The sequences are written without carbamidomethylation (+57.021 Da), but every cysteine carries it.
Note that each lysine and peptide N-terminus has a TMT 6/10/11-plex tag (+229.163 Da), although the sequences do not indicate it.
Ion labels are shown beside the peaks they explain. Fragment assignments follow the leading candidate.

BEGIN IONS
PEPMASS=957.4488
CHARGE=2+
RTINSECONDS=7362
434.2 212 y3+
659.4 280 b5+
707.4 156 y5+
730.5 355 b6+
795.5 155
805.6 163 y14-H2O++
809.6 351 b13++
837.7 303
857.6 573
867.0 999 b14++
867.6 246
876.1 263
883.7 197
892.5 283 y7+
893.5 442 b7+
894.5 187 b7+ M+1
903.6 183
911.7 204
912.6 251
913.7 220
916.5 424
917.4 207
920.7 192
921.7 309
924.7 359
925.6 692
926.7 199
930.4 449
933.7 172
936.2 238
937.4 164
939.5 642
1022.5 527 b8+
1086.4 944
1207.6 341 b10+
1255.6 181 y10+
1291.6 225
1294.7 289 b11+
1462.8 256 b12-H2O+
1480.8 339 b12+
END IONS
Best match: GSSVVAYEGQSWHDY, probability 0.99
Modifications: only the fixed ones
Formula: C83[13C]4H121N20[15N]O28
Calculated mass: 1912.8794 Da
Mass error: +1.9 ppm
Explained intensity: 41%
Backbone bonds with an ion: 9 of 14
Observed mass: 1912.883 Da
Cleavage: one end was not made by the enzyme
Residues the ladder does not order: G1-V5, G9-Q10

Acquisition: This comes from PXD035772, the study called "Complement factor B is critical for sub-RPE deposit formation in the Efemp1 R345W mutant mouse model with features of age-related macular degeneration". In terms of species, the sample is from Mus musculus. The sample was digested using trypsin. Note that the data were acquired on Orbitrap Fusion Lumos with CID fragmentation. MS2 resolution: low (0.5 m/z tolerance).